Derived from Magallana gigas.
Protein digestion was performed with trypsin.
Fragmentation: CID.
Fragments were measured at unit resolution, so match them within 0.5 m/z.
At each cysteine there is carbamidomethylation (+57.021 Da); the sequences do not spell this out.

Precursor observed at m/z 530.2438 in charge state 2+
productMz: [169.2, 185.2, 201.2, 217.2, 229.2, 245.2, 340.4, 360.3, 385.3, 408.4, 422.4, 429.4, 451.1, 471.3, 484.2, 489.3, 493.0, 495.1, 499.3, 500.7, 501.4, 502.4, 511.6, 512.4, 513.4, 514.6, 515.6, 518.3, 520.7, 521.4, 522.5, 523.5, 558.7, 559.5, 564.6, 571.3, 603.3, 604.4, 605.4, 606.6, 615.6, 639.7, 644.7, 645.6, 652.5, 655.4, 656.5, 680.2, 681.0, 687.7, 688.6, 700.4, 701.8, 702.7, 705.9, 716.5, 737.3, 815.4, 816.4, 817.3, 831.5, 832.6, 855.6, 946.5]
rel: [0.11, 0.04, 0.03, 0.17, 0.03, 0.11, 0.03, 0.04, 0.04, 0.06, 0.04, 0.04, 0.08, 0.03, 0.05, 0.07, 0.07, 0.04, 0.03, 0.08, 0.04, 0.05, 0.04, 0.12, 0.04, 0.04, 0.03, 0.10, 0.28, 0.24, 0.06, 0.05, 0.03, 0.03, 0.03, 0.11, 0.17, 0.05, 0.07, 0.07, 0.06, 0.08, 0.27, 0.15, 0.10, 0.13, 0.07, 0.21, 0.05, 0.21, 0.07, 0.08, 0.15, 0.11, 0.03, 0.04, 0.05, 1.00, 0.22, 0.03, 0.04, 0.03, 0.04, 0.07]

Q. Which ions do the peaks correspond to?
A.
- 815.4: y6
- 521.4: precursor-H2O²⁺
- 816.4: y6 iso1
- 217.2: a2
- 245.2: b2
- 571.3: y4
- 700.4: y5
- 489.3: b4
- 946.5: y7
- 360.3: b3
- 471.3: b4-H2O

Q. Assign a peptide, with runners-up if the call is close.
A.
  LMDEYFNK, almost certain

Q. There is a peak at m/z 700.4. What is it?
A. The m/z 700.4 peak is y5, meaning the last 5 residues (EYFNK), charge 1+.

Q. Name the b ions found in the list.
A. b2, b3 and b4.

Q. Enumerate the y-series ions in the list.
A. y4, y5, y6 and y7.

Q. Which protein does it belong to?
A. Sema domain-containing protein (A0A8W8HS29), residues 545 to 552 (not unique: other genes encoding it, 4).